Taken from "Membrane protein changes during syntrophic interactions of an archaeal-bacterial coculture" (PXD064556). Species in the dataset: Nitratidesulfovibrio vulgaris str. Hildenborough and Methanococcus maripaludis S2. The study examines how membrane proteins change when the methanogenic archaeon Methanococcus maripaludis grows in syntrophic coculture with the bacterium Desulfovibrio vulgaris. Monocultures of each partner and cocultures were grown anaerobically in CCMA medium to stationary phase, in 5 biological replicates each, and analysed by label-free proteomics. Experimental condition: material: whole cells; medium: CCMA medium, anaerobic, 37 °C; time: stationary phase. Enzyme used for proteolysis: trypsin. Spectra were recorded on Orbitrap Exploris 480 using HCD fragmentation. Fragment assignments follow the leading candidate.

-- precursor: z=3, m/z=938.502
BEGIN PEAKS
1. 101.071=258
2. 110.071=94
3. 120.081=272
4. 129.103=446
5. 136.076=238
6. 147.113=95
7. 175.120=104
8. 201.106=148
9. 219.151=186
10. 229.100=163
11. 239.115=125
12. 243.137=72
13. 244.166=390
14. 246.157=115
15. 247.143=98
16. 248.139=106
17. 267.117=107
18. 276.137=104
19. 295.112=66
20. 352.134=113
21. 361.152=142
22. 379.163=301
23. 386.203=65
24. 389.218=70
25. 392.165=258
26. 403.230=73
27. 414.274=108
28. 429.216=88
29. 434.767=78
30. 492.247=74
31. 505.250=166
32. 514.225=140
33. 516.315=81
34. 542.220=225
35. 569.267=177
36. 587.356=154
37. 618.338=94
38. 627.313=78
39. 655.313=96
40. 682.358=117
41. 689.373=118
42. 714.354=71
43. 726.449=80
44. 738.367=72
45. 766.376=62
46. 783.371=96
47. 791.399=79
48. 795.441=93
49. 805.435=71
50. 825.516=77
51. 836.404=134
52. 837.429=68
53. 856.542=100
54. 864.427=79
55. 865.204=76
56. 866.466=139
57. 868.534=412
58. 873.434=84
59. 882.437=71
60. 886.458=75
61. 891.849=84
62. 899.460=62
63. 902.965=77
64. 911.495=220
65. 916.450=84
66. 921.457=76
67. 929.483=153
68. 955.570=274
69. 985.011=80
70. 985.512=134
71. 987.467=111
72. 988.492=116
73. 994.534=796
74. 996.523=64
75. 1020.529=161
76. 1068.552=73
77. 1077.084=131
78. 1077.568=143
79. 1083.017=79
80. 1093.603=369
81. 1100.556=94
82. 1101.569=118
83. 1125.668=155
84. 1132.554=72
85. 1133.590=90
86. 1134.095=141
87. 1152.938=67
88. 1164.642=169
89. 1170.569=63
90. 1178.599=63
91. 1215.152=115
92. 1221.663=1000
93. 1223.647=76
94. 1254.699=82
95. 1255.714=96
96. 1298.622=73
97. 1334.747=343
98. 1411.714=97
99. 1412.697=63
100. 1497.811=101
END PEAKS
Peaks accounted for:
y1+ 147.11
y2+ 244.17
y4+ 414.27
y7+ 726.45
y8+ 825.52
y15++ 805.44
y17++ 911.50
y18++ 985.01
y19++ 1020.53
y20++ 1077.08
y21++ 1133.59
y22++ 1215.15
y24+++ 886.46
y12-NH3+ 1221.66
y13-H2O+ 1334.75
y17-NH3++ 902.97
y20-NH3++ 1068.55
a2+ 129.10
int(PMY) 392.17
int(LAM[Oxidation]P) 429.22
int(PMYL) 505.25
int(PMYLL) 618.34
int(PMYLLA) 689.37
immonium Q 101.07
immonium Y 136.08
y18++ M+1 985.51
y21++ M+1 1134.10
Best hit: GVPMYLLAM[Oxidation]PDEKNEGNLVQAIGIPK [0.90]
Modified residues: oxidation on M9; Molecular formula: C125H205N31O38S2; Monoisotopic mass: 2812.4503 Da; Share of listed intensity explained: 36%; Bond coverage: 13 of 25; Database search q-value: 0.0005; From protein: Cytochrome d ubiquinol oxidase, subunit I (cydA, Q726A2); Taxon: Nitratidesulfovibrio vulgaris; Observed mass: 2812.484 Da; Order not fixed by the main ion series: G1-V2, P3-M4, P10-D11, E12-L18, Q20-I22, G23-I24
Likely co-fragmented peptide: QFLGLMNKPDVDSIEGLSPAIAIQQK, 3+, precursor 938.17. Ions: b2+ 276.14, b3+ 389.22, y3+ 403.23, y4+ 516.32, y5+ 587.36, y8+ 868.53, y11+ 1125.67